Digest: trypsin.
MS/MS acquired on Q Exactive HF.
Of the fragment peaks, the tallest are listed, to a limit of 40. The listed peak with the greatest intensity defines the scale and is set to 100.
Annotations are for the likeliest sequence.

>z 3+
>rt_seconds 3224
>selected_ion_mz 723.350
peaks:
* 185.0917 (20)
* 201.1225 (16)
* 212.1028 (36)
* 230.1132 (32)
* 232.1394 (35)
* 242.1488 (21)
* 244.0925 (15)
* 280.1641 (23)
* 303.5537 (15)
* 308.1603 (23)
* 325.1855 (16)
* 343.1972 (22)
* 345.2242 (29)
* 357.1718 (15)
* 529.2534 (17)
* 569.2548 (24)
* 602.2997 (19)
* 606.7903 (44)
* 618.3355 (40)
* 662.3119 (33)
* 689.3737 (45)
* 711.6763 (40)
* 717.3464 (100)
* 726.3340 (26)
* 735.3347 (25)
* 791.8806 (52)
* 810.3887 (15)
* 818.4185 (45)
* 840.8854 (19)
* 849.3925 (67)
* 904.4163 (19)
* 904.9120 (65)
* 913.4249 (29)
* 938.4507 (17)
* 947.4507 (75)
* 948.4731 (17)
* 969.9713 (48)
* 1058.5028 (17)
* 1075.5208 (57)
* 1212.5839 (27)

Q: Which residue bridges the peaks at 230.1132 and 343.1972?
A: Gap of 113.0840 observed, consistent with residue mass 113.0841 for leucine or isoleucine (L/I).

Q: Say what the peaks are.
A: 232.1394 y2 | 345.2242 y3 | 618.3355 y5 | 689.3737 y6 | 818.4185 y7 | 947.4507 y8 | 1075.5208 y9 | 1212.5839 y10 | 606.7903 y10^2+ | 735.3347 y12^2+ | 791.8806 y13^2+ | 849.3925 y14^2+ | 913.4249 y15^2+ | 969.9713 y16^2+ | 230.1132 b2 | 343.1972 b3 | 1058.5028 y9-17 | 529.2534 y9-18^2+ | 662.3119 y11-17^2+ | 726.3340 y12-18^2+ | 840.8854 y14-17^2+ | 904.4163 y15-18^2+ | 904.9120 y15-17^2+ | 212.1028 b2-18 | 325.1855 b3-18 | 569.2548 b5-17 | 810.3887 b7-18 | 938.4507 b8-18 | 602.2997 b10-18^2+ | 717.3464 precursor-18^3+ | 242.1488 internal LQ | 244.0925 internal QD

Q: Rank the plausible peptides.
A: QTLQDIEQHQEEAC(+71.04)VIGR 0.99

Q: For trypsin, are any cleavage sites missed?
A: No missed cleavages.